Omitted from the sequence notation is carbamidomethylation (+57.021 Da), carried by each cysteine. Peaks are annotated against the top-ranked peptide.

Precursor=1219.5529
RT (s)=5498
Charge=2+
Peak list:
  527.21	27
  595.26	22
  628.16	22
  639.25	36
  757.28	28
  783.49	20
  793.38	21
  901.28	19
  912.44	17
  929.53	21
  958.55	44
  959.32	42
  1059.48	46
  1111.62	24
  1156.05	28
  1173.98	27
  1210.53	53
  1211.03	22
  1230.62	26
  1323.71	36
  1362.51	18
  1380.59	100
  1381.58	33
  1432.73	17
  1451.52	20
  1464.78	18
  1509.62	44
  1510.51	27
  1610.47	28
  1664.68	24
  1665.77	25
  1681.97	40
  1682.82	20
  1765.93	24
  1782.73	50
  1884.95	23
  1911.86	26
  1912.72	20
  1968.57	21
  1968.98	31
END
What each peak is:
y4+ 527.21
b5-NH3+ 639.25
b6+ 757.28
y7+ 901.28
b8-NH3+ 912.44
b8+ 929.53
y8+ 958.55
y9+ 1059.48
parent-H2O++ 1210.53
y11+ 1323.71
b12-NH3+ or y12-H2O+ 1362.51
y12+ 1380.59
y12+ iso1 1381.58
y13+ 1509.62
y13+ iso1 1510.51
y15-NH3+ 1664.68
b15+ 1665.77
y15+ 1681.97
y15+ iso1 1682.82
y16+ 1782.73
b17+ 1911.86
b17+ iso1 1912.72
y17+ 1968.98
Proposed peptide: QNVQWTATEGTYTGQFVYCGK
ID confidence: 99%
Monoisotopic mass: 2437.1009 Da | Backbone bonds with an ion: 11 of 20 | Species: Prymnesium parvum | Order not shown by the fragments: Q1-Q4, A7-T8, T11-Y12, F16-V17, Y18-K21

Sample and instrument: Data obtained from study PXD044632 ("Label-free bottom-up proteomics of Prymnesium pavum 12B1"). Material from Prymnesium parvum was analysed. Experimental condition: strain: 12B1; material: lyophilized cell pellet; extract: tryptic peptides (urea/SDS lysate). Proteins were cut into peptides with trypsin. Peptides were fragmented with CID and the spectra were recorded on Orbitrap Fusion. MS2 resolution: low (0.5 m/z tolerance).